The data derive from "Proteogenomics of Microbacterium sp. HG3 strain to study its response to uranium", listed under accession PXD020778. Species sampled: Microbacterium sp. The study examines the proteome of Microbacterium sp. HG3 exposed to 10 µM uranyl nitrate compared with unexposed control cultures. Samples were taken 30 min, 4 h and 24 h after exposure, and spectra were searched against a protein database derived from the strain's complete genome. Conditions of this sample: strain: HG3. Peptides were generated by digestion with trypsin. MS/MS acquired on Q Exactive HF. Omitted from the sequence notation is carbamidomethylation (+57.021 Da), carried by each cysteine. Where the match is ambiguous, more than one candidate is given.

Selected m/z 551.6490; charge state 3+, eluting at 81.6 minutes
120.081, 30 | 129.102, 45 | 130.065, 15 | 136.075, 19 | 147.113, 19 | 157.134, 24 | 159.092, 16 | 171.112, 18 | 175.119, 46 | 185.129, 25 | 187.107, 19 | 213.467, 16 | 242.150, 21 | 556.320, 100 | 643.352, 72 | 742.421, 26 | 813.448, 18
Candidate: LAGIGLDSLAVSPANVR
Assignment confidence: 90%
Mods: none
Chemical formula: C72H125N21O23
Theoretical neutral mass: 1651.9257 Da
Precursor mass error: -0.3 ppm
Matched intensity: 66%
Bond coverage: 6 of 16
Measured neutral mass: 1651.925 Da
Order not fixed by the main ion series: L1-A2, I4-A10, P13-V16
Ion assignments: 556.320: y5 | 643.352: y6 | 175.119: y1 | 742.421: y7 | 185.129: b2 | 157.134: a2 | 242.150: b3 | 187.107: int VS | 171.112: int GI